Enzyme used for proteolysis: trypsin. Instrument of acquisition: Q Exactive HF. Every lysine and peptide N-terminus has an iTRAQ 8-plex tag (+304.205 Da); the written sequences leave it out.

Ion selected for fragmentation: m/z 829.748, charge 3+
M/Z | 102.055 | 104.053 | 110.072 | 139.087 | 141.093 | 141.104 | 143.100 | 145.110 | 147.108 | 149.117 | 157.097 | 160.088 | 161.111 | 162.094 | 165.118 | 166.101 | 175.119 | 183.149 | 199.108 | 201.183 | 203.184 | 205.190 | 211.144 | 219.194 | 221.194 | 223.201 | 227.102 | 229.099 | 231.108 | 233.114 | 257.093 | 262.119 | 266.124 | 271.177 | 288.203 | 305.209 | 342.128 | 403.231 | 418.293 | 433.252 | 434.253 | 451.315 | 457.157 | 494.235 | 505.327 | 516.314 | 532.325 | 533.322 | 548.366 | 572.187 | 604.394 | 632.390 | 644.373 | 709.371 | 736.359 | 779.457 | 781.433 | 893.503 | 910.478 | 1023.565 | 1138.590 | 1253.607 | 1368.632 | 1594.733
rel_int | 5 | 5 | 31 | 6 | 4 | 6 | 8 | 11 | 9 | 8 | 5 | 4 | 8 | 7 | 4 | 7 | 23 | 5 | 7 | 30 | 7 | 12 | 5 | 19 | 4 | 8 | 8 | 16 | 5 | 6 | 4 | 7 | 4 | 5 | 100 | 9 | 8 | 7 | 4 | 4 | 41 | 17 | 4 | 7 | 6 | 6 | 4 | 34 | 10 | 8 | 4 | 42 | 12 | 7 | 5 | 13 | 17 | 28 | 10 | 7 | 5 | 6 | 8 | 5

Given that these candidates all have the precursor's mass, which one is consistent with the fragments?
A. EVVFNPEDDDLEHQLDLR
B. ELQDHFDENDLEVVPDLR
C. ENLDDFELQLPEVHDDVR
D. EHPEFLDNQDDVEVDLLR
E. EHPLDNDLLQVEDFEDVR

Candidate A. Matched b and y ions per candidate: 17 for A, 4 for B, 2 for C, 4 for D and 2 for E.

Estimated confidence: 99%
Assigned peaks: 102.055 -> imm E, 110.072 -> imm H, 175.119 -> y1, 199.108 -> internal PE-CO, 227.102 -> internal PE, 262.119 -> internal FN, 266.124 -> internal HQ, 271.177 -> y2-NH3, 288.203 -> y2, 342.128 -> internal PED, 403.231 -> y3, 434.253 -> b1, 457.157 -> internal PEDD, 494.235 -> internal HQLD, 505.327 -> a2, 516.314 -> y4, 533.322 -> b2, 572.187 -> internal PEDDD, 604.394 -> a3, 632.390 -> b3, 644.373 -> y5, 779.457 -> b4, 781.433 -> y6, 893.503 -> b5, 910.478 -> y7, 1023.565 -> y8, 1138.590 -> y9, 1253.607 -> y10, 1368.632 -> y11, 1594.733 -> y13